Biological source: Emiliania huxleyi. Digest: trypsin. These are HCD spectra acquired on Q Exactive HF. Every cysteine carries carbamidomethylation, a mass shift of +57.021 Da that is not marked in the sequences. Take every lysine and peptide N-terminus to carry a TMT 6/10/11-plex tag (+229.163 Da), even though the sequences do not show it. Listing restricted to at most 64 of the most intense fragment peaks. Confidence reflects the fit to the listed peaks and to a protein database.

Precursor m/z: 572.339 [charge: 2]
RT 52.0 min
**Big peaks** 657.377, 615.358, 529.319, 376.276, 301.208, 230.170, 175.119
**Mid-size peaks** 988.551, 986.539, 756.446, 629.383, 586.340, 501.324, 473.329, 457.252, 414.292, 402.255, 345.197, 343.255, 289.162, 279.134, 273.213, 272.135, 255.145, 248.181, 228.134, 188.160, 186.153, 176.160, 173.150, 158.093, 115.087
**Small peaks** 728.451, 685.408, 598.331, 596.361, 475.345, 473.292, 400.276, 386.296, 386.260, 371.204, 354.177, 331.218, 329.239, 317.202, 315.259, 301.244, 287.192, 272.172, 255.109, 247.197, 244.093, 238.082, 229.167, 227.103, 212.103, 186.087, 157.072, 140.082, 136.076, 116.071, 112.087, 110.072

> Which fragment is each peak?
m/z 230.170: cleaved tag
m/z 175.119: y1
m/z 615.358: y6
m/z 657.377: b5
m/z 301.208: b1
m/z 529.319: b3
m/z 158.093: y1-NH3
m/z 273.213: a1
m/z 272.135: y2-NH3
m/z 586.340: b4
m/z 501.324: a3
m/z 414.292: b2
m/z 756.446: b6
m/z 289.162: y2
m/z 629.383: a5
m/z 228.134: internal GAV
m/z 112.087: imm R-NH3
m/z 598.331: y6-NH3
m/z 244.093: internal DGA
m/z 386.296: a2
m/z 728.451: a6
m/z 371.204: y3-NH3

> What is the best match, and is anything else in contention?
ALDGAVVNR [0.99]

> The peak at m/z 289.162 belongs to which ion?
The signal at m/z 289.162 corresponds to y2, namely the last 2 residues (NR), charge 1+.